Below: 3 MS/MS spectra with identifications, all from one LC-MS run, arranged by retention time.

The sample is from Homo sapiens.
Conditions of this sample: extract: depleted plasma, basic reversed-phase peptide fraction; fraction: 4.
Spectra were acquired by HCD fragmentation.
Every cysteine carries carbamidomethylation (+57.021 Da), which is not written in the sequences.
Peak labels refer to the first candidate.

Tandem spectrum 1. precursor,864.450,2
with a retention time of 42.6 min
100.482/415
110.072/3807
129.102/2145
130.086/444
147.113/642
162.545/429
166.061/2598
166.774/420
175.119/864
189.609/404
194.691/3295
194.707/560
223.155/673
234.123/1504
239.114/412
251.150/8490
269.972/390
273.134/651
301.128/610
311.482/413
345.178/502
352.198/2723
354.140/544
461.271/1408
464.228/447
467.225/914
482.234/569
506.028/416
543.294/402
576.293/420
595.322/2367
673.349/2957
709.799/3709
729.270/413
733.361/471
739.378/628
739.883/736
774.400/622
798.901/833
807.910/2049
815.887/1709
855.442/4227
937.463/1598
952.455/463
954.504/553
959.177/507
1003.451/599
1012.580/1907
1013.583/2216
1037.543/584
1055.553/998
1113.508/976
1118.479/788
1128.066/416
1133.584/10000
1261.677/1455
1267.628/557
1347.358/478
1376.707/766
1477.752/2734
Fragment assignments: 147.113 y1, 461.271 y4, 576.293 y5, 673.349 y6, 774.400 y7, 937.463 y8, 1133.584 y10, 1261.677 y11, 1376.707 y12, 1477.752 y13, 739.378 y13++, 807.910 y14++, 251.150 b2, 352.198 b3, 467.225 b4, 595.322 b5, 954.504 b8, 1055.553 b9, 1267.628 b11, 129.102 y1-H2O, 130.086 y1-NH3, 798.901 y14-H2O++, 1037.543 b9-H2O, 223.155 a2, 855.442 precursor-H2O++, 239.114 internal HT, 345.178 internal TDK, 354.140 internal HTD, 482.234 internal HTDK, 110.072 immonium H, 739.883 y13++ iso1
Proposed sequence: IHTDKPVYTPDQSVK
Confidence in the match: very strong, 99%
Calculated monoisotopic mass: 1726.8890 Da
From protein: Complement C5 (C5, P01031)
Measured neutral mass: 1726.885 Da

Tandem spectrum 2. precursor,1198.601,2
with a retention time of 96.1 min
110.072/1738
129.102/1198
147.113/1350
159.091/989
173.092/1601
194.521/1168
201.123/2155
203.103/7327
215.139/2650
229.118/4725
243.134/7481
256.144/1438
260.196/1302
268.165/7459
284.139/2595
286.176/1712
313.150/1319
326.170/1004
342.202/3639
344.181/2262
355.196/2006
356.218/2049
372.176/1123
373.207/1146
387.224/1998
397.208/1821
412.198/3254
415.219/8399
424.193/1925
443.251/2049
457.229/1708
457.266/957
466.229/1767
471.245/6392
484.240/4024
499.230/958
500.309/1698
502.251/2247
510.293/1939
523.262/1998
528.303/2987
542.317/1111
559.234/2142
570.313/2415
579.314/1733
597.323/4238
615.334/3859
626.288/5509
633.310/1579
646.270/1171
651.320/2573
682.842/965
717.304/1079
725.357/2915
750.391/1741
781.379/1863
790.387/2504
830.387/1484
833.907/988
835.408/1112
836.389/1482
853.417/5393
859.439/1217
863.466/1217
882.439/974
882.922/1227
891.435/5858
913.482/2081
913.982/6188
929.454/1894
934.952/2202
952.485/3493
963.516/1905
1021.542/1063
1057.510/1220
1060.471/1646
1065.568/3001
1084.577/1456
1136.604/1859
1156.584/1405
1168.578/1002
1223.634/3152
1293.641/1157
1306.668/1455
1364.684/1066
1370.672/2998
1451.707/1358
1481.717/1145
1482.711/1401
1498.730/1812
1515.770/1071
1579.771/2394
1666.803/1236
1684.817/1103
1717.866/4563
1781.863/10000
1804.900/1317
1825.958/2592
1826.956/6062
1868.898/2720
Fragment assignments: 203.103 y2, 626.288 y6, 725.357 y7, 853.417 y8, 952.485 y9, 1065.568 y10, 1136.604 y11, 1223.634 y12, 1370.672 y13, 1498.730 y14, 1684.817 y15, 1781.863 y16, 891.435 y16++, 1868.898 y17, 934.952 y17++, 173.092 b2, 286.176 b3, 415.219 b4, 528.303 b5, 615.334 b6, 313.150 y3-H2O, 835.408 y8-H2O, 836.389 y8-NH3, 1306.668 y13-CH4SO, 1481.717 y14-NH3, 1666.803 y15-H2O, 833.907 y15-H2O++, 1717.866 y16-CH4SO, 859.439 y16-CH4SO++, 882.922 y16-NH3++, 1804.900 y17-CH4SO, 268.165 b3-H2O, 397.208 b4-H2O, 510.293 b5-H2O, 597.323 b6-H2O, 387.224 a4, 500.309 a5, 201.123 internal LS, 215.139 internal TL, 243.134 internal LE, 256.144 internal PW-CO, 284.139 internal PW, 326.170 internal TLE-H2O, 344.181 internal TLE, 356.218 internal LEL, 412.198 internal PWQ, 424.193 internal HASQ, 443.251 internal LELS, 457.266 internal TLEL, 499.230 internal SPWQ, 559.234 internal PWQM[Oxidation], 646.270 internal PWQM[Oxidation]S, 717.304 internal PWQM[Oxidation]SA, 110.072 immonium H, 159.091 immonium W, 1482.711 y14-NH3 iso1
Proposed sequence: ATLELSPWQM[Oxidation]SALVQVHASQPS
Confidence in the match: very strong, 99%
Calculated monoisotopic mass: 2395.1842 Da
From protein: Apolipoprotein B-100 (APOB, P04114)
Measured neutral mass: 2395.187 Da

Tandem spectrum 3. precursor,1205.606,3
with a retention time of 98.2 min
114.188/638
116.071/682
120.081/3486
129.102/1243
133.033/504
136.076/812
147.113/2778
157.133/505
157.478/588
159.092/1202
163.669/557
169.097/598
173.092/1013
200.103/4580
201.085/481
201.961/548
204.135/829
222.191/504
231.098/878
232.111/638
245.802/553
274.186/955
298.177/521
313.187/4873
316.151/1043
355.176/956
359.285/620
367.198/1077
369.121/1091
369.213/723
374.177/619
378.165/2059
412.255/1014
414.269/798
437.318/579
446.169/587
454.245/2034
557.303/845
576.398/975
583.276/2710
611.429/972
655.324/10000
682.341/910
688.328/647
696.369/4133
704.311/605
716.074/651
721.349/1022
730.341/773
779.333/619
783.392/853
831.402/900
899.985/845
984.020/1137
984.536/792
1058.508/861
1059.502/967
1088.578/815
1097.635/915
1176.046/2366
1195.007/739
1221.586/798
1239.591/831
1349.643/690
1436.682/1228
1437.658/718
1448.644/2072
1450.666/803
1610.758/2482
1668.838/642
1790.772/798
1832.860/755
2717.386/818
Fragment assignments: 147.113 y1, 204.135 y2, 367.198 y3, 583.276 y5, 682.341 y6, 783.392 y7, 1058.508 y9, 1221.586 y10, 1349.643 y11, 1436.682 y12, 1239.591 y21++, 984.020 b17++, 129.102 a1, 316.151 internal VES, 120.081 immonium F, 136.076 immonium Y, 1059.502 y9 iso1
Proposed sequence: [Carbamyl]-LEGALVRRQAKEPCVESLVSQYFQTVTDYGK
Confidence in the match: strong, 90%
Calculated monoisotopic mass: 3613.8199 Da
From protein: Apolipoprotein A-II (APOA2, P02652)
Measured neutral mass: 3613.796 Da